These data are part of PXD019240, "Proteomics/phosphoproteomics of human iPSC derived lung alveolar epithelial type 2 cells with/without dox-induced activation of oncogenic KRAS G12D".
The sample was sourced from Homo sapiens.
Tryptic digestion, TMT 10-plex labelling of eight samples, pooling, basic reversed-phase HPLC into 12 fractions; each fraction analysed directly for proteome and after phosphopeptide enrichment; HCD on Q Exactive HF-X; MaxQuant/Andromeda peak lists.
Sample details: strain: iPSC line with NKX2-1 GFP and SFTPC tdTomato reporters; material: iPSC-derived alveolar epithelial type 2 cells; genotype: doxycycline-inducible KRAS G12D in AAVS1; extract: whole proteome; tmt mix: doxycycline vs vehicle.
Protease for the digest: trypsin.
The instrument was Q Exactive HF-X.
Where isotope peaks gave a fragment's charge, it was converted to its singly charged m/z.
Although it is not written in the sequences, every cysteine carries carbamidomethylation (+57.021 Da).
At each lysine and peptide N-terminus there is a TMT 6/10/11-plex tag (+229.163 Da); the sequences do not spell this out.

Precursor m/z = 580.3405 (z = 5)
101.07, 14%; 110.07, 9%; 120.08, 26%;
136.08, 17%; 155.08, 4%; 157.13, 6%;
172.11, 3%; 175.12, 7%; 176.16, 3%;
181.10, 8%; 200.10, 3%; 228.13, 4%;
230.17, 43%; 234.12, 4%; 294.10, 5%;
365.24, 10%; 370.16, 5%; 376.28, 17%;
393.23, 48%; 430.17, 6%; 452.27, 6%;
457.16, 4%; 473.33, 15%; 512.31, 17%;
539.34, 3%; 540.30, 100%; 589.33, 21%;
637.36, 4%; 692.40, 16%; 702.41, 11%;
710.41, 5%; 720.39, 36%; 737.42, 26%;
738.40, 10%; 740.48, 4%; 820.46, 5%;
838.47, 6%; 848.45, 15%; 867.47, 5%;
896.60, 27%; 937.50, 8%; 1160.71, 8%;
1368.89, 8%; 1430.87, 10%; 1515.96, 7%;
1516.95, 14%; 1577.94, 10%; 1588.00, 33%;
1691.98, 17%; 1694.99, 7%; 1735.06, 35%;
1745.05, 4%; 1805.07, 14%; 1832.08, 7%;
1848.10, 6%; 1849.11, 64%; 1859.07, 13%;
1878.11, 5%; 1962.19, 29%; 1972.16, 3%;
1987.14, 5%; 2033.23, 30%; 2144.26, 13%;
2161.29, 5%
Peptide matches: {"YFPTQALNFAFKDKYK": 0.99}
PTMs: only the fixed ones | Monoisotopic mass: 2896.6663 Da | Precursor error: -0.0 ppm | Share of listed intensity explained: 45% | Backbone bonds with an ion: 11 of 15 | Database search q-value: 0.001 | Stretches of unproven order: Q5-A6, N8-A10, K12-D13
Peak labels: 540.30 -> b2, 393.23 -> b1, 230.17 -> tag ion, 720.39 -> b4-H2O, 896.60 -> y3, 120.08 -> F immonium, 376.28 -> y1, 512.31 -> a2, 136.08 -> Y immonium, 848.45 -> b5-H2O, 101.07 -> Q immonium, 365.24 -> a1, 738.40 -> b4, 937.50 -> b6, 1368.89 -> y5, 1515.96 -> y6, 1848.10 -> y9, 710.41 -> a4, 637.36 -> b3, 539.34 -> y2